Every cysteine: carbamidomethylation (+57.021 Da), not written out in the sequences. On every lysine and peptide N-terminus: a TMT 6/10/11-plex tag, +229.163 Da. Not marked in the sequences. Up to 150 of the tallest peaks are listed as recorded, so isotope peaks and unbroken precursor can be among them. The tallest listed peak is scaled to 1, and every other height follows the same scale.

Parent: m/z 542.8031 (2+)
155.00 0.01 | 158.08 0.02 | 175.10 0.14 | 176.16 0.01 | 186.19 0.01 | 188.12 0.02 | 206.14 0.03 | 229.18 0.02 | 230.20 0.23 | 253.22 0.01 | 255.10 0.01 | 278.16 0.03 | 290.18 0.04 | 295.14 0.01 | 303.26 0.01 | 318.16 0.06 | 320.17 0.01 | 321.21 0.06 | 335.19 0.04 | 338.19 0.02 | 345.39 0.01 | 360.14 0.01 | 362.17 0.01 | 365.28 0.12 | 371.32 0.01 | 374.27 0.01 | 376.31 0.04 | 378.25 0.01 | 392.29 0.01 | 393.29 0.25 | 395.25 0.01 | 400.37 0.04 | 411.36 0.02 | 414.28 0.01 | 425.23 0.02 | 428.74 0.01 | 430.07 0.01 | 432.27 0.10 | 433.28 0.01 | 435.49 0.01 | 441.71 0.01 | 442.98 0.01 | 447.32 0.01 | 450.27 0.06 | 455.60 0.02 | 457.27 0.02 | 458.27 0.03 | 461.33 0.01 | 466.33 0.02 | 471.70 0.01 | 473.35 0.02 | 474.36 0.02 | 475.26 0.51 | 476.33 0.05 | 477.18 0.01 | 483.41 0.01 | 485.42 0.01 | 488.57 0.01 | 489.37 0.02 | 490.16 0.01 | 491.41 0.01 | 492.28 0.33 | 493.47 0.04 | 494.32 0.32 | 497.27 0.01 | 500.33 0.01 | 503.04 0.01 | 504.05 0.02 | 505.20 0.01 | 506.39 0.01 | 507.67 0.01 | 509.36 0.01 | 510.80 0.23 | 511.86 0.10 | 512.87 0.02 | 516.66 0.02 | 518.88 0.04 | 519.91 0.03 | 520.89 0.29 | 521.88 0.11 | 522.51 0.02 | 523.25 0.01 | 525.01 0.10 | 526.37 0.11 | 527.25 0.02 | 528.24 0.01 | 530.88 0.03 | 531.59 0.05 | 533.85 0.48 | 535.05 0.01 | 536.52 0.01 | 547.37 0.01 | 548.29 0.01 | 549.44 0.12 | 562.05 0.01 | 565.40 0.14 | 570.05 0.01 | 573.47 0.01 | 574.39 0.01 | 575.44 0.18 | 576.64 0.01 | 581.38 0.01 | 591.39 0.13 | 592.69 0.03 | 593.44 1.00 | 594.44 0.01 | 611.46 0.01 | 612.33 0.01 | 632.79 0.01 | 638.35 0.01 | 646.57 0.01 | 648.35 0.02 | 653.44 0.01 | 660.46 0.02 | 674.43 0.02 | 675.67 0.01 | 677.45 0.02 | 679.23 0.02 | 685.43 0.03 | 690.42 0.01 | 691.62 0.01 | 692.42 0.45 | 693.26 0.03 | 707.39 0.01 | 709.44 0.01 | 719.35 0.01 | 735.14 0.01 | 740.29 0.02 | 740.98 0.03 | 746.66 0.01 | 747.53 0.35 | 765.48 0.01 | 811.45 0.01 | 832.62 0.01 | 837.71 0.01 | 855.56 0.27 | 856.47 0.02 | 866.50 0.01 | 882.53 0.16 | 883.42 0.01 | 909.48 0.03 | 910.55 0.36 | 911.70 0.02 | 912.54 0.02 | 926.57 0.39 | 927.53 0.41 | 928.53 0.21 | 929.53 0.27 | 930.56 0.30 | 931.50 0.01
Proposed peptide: YTVPGYR, near certain
Modified residues: only the fixed ones
Chemical formula: C48[13C]4H78N11[15N]O13
Theoretical neutral mass: 1083.5916 Da
Precursor error: +0.1 ppm
Explained intensity: 51%
Protein: Guanine nucleotide-binding protein-like 3 (GNL3, Q9BVP2)
Taxon: Homo sapiens
Observed mass: 1083.592 Da
Order taken from the database: P4-G5
Ion assignments: y1-NH3+ 158.08, y1+ 175.10, y2-NH3+ 321.21, y2+ 338.19, a1+ 365.28, b1+ 393.29, a2+ 466.33, y4-NH3+ 475.26, y4+ 492.28, y4+ M+1 493.47, b2+ 494.32, prec-H2O++ 533.85, a3+ 565.40, b3-H2O+ 575.44, y5+ 591.39, b3+ 593.44, b3+ M+1 594.44, y6-H2O+ 674.43, y6+ 692.42, y6+ M+1 693.26, b5+ 747.53, a6+ 882.53, b6+ 910.55, b6+ M+1 911.70

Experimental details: This sample is of Homo sapiens origin. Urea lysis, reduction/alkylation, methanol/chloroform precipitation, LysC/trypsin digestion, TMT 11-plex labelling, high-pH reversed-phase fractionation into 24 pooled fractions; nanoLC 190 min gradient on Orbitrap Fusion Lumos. Enzyme used for proteolysis: trypsin. Spectra were acquired by CID fragmentation; the instrument was Orbitrap Fusion Lumos. Fragments were measured at unit resolution, so match them within 0.5 m/z.